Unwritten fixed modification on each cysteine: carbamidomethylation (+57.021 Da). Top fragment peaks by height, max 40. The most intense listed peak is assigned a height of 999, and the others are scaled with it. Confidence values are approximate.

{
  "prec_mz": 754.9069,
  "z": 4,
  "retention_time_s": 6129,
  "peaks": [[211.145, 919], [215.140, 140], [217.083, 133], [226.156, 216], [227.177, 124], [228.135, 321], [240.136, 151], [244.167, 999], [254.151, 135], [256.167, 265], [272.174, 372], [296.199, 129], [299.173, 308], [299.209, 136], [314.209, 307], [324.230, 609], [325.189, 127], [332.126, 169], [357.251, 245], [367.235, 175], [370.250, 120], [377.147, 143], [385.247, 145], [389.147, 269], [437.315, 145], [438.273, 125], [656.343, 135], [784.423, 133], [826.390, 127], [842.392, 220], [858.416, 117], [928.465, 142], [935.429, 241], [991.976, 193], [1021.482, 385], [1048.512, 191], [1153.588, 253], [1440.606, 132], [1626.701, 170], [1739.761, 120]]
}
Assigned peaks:
244.17 → y2
357.25 → y3
842.39 → y14^2+
935.43 → y15^2+
991.98 → y16^2+
1048.51 → y17^2+
1153.59 → y19^2+
314.21 → b3
385.25 → b4
226.16 → y2-18
296.20 → b3-18
367.24 → b4-18
438.27 → b5-18
228.14 → internal AVG
254.15 → internal GVP
256.17 → internal LAA
299.17 → internal AAVG
324.23 → internal PLI
437.32 → internal PLII
Sequence: SILAAVGVPLIIWGCEHDEKDNEILPK
Reliability: fairly confident
Mods: only the fixed ones | Chemical formula: C136H218N34O41S | Monoisotopic mass: 3015.5739 Da | Intensity explained: 55% | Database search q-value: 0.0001

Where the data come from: Organisms in this study: Candidatus Kuenenia stuttgartensis and Candidatus Brocadia sapporoensis. The sample: material: enrichment culture biomass. Protease: trypsin. The mass spectrometer used was Q Exactive, with HCD as the fragmentation method.